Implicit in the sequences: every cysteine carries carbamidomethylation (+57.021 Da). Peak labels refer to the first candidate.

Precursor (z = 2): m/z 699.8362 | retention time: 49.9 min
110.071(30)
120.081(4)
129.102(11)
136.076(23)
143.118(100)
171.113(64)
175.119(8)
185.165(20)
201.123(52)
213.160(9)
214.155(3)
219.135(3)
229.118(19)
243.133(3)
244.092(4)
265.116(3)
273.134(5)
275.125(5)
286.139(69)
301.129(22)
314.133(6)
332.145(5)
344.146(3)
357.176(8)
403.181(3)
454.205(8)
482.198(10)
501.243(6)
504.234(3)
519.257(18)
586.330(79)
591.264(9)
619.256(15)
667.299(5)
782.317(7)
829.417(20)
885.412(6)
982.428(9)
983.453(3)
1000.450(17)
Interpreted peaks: 219.135: y2; 519.257: y4; 357.176: y6²⁺; 885.412: y8; 1000.450: y9; 171.113: b2; 286.139: b3; 201.123: y2-H2O; 501.243: y4-H2O; 982.428: y9-H2O; 143.118: a2; 229.118: internal LD; 265.116: internal YT; 273.134: internal HY-CO; 275.125: internal HH; 301.129: internal HY; 332.145: internal GHH; 344.146: internal DID; 110.071: imm(H); 136.076: imm(Y)
Candidates:
- GLDIDTAGHHYTV (confidence 0.99)
Molecular formula: C61H91N17O21 | Calculated mass: 1397.6575 Da | Mass error: +0.2 ppm | Bonds covered: 7 of 12 | Measured neutral mass: 1397.658 Da

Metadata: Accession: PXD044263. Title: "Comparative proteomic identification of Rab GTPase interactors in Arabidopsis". The analysed material came from Arabidopsis thaliana. Sample details: strain: Col-0; material: roots; treatment: naphthyl acetic acid; dose: 5 µM; time: 3 days after treatment (17 days growth); medium: 0.3x Murashige and Skoog, 1% sucrose, liquid; extract: anti-GFP co-immunoprecipitation of crosslinked microsomes. The proteins underwent trypsin digestion. MS instrument: Q Exactive.